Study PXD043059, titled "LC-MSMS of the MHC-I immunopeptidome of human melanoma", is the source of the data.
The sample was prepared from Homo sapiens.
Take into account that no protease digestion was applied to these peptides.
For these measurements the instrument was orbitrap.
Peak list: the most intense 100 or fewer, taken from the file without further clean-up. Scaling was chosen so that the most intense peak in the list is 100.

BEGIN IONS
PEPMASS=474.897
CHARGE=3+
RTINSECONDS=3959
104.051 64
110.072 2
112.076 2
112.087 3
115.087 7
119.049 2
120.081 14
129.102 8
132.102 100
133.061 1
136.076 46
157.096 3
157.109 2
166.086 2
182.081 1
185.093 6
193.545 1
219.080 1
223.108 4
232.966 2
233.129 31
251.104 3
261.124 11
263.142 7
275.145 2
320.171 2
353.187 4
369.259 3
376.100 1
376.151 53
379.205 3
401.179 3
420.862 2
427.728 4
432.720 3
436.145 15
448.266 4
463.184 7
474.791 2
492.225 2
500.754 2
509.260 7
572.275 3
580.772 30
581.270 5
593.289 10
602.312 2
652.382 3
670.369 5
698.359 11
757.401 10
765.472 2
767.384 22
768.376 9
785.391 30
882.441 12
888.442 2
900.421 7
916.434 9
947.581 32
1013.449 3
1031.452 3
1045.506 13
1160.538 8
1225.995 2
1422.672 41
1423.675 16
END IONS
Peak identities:
132.102,y1
263.142,y2
320.171,b2
448.266,b3
698.359,b5
785.391,b6
882.441,b7
1045.506,b8
1160.538,b9
580.772,b9^2
767.384,b6-18
768.376,b6-17
432.720,b7-18^2
670.369,a5
757.401,a6
1422.672,parent
157.096,internal SP-28
185.093,internal SP
223.108,internal SY-28
233.129,internal PY-28
251.104,internal SY
261.124,internal PY
376.151,internal PYD
463.184,internal SPYD
104.051,Imm-M
112.087,Imm-R-17
136.076,Imm-Y
581.270,b9^2 isotope
1423.675,parent isotope
Match: RYKSYSPYDML
Certainty: secure, 99%
Lower-ranked matches: none
Modifications: none | Explained intensity: 77% | Cleavages seen: 8 of 10 | Observed mass: 1421.669 Da | Stretches of unproven order: R1-Y2, S4-Y5